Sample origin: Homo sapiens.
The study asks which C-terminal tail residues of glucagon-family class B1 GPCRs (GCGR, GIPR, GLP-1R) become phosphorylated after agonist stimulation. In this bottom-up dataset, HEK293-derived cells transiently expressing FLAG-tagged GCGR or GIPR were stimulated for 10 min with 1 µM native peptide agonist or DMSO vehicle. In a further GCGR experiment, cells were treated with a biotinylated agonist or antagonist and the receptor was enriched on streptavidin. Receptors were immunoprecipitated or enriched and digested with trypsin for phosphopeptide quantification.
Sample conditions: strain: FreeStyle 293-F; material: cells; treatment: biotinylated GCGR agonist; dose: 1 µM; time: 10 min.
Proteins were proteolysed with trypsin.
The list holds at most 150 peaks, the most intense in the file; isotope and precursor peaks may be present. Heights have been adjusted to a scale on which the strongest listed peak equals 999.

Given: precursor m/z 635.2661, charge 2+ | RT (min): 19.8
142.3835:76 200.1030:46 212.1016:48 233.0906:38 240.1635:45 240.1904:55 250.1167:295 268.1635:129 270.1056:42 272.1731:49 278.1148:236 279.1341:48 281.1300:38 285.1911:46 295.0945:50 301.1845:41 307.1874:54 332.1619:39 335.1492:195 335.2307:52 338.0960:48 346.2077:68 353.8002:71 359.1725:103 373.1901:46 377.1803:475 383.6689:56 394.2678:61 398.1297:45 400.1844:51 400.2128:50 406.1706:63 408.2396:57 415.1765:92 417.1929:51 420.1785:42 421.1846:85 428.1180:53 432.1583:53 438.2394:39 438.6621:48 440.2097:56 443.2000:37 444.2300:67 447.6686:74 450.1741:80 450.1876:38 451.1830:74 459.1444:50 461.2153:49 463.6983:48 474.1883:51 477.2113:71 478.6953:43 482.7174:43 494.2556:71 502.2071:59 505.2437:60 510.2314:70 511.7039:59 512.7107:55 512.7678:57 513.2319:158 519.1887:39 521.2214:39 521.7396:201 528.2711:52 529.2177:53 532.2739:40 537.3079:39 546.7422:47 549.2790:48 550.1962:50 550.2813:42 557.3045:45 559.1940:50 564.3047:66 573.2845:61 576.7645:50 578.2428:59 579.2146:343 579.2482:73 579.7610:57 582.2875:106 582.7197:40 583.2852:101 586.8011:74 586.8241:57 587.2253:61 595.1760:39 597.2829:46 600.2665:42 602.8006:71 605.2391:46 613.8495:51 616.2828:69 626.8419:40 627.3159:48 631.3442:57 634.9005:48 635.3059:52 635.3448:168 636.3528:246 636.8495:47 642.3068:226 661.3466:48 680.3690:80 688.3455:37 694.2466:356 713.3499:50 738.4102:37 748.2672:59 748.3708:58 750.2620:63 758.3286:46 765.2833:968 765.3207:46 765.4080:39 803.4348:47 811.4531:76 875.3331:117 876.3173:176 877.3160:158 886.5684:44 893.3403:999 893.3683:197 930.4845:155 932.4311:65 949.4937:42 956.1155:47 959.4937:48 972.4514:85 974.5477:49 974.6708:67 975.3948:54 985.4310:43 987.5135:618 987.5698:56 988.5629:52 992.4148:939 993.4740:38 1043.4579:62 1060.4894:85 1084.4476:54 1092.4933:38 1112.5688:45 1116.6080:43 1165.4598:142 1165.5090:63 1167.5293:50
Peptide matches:
* NYVQADEDC[Carbamidomethyl]R	very high, 99%
Protein's organism: Homo sapiens
Measured neutral mass: 1268.518 Da
Annotation: 200.1030 internal-QA, 250.1167 a2, 278.1148 b2, 335.1492 y2, 359.1725 b3-H2O, 377.1803 b3, 432.1583 y3-H2O, 438.6621 y7-NH3++, 450.1741 y3, 505.2437 b4, 578.2428 y9++, 579.2146 y4, 694.2466 y5, 748.2672 y6-NH3, 765.2833 y6, 875.3331 y7-H2O, 876.3173 y7-NH3, 877.3160 y7-NH3 13C, 893.3403 y7, 975.3948 y8-NH3, 992.4148 y8